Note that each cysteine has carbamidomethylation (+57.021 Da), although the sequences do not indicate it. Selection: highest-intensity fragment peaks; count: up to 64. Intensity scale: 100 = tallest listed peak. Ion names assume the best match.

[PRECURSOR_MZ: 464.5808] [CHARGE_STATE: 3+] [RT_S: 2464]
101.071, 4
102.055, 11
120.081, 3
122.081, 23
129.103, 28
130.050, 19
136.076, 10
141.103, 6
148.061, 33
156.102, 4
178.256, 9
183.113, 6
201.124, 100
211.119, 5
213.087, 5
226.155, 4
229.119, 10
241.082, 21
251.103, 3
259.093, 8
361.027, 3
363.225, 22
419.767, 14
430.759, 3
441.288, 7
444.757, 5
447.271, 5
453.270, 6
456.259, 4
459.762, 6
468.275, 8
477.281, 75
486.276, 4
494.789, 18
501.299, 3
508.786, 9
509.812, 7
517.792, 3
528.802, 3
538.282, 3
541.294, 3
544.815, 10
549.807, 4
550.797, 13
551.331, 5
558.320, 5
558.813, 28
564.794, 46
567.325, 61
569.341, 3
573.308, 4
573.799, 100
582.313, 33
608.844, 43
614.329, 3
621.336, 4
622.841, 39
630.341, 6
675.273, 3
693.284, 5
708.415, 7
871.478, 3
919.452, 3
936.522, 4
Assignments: 148.061 = y1, 582.313 = y9^2, 229.119 = b2, 456.259 = b4, 569.341 = b5, 419.767 = b7^2, 477.281 = b8^2, 558.813 = b9^2, 622.841 = b10^2, 130.050 = y1-H2O, 259.093 = y2-NH3, 693.284 = y5-NH3, 919.452 = y7-NH3, 538.282 = y8-NH3^2, 573.308 = y9-H2O^2, 573.799 = y9-NH3^2, 630.341 = y10-NH3^2, 551.331 = b5-H2O, 936.522 = b8-NH3, 468.275 = b8-H2O^2, 549.807 = b9-H2O^2, 614.329 = b10-NH3^2, 201.124 = a2, 101.071 = imm. Q, 102.055 = imm. E, 136.076 = imm. Y
Top candidate: DLARLLRDYQE, 99%
Elemental formula: C60H98N18O20
Precursor error: +0.1 ppm
Share of listed intensity explained: 56%
Precursor neutral mass: 1390.721 Da
Order taken from the database: D1-L2, A3-R4, L6-R7

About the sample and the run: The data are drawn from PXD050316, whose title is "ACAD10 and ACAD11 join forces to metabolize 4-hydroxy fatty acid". Sampled organism(s): Homo sapiens. The sample: material: cell lysate affinity pull-down; extract: anti-HA pull-down. Cleavage enzyme: Glu-C. For these measurements the instrument was Orbitrap Fusion Lumos and fragmentation was done by HCD.